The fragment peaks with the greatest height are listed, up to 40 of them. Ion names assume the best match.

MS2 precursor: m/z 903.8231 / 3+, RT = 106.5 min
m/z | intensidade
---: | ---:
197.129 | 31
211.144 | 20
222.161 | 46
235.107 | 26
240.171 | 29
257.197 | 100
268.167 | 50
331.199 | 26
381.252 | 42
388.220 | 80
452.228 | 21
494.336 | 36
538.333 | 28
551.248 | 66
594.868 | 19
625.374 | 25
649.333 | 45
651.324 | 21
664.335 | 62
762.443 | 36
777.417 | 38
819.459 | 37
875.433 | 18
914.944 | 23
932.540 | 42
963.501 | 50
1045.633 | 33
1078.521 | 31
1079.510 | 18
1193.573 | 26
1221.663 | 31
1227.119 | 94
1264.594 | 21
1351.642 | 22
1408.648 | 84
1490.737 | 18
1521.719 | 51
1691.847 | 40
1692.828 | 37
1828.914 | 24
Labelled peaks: y3 331.199, y4 388.220, y5 551.248, y6 664.335, y7 777.417, y8 963.501, y9 1078.521, y10 1193.573, y11 1264.594, y12 1351.642, y13 1408.648, y14 1521.719, y16 1691.847, y17 1828.914, y17(2+) 914.944, y23(2+) 1227.119, b2 257.197, b10(2+) 538.333, b11(2+) 594.868, b2-NH3 240.171, int. PV 197.129, int. PVA 268.167, int. PVAL 381.252, int. PVALL 494.336, int. PVALLM 625.374
Proposed peptide: KKPVALLMHGLLGSADDWLLM[+31.9898]GPSK (prob. 0.90)
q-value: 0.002; Protein match: Egg-specific protein (693022, Q17219); Position in protein: 232-256; Taxon: Bombyx mori; Residues whose order the peaks leave open: P3-M8, P23-K25

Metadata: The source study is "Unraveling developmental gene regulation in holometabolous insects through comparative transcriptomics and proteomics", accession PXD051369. The sample material stems from Bombyx mori. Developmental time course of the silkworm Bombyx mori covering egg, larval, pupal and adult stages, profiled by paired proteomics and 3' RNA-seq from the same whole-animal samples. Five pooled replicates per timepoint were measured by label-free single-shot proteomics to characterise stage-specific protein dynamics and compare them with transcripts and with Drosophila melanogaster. Conditions of this sample: material: whole animal; time: egg, freshly laid (white); stage: egg. Digestion: trypsin. Fragmentation by HCD; spectra measured on Orbitrap Exploris 480.